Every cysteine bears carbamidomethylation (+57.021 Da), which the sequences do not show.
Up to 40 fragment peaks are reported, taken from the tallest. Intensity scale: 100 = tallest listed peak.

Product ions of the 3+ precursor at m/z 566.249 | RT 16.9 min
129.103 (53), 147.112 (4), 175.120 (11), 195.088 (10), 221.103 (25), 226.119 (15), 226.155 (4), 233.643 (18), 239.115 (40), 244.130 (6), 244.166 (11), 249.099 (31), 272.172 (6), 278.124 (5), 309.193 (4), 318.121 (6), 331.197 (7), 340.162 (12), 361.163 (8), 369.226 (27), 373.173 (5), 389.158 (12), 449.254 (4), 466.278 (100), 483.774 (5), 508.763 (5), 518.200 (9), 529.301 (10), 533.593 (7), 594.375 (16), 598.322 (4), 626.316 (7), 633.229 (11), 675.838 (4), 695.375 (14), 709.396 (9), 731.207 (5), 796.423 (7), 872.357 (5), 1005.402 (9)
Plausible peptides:
- [Gln->pyro-Glu]-QHS[Phospho]AEDKEDKPPPR, 99%
Formula: C68H106N21O28P; Theoretical neutral mass: 1695.7254 Da; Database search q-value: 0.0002; Protein match: Protein PRRC2B (Prrc2b, Q7TPM1); Organism: Mus musculus; Measured neutral mass: 1695.725 Da; Stretches of unproven order: Q1-H2, S3-D6, K7-E8
Fragment ions: 175.120: y1; 221.103: a2; 226.155: int(KP); 233.643: y4 2+; 244.130: int(DK); 249.099: b2; 272.172: y2; 318.121: b3-H3PO4; 369.226: y3; 373.173: int(EDK); 389.158: b4-H3PO4; 449.254: y4-NH3; 466.278: y4; 483.774: y8 2+; 518.200: b5-H3PO4; 533.593: prec-H3PO4 3+; 594.375: y5; 633.229: b6-H3PO4; 675.838: y12-H3PO4 2+; 709.396: y6; 731.207: b6; 1005.402: b9-H3PO4

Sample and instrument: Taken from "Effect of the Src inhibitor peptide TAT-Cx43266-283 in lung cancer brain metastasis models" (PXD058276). The sample was obtained from Mus musculus. Lysis in 8 M urea/HEPES with phosphatase inhibitors, reduction with DTT, alkylation with iodoacetamide, immobilized trypsin digestion, AssayMAP Bravo desalting and TiO2 phosphopeptide enrichment; LC-MS/MS on a Q Exactive. Experimental condition: extract: phosphopeptides (titanium dioxide enrichment). Enzyme used for proteolysis: trypsin. Acquisition was done on Q Exactive.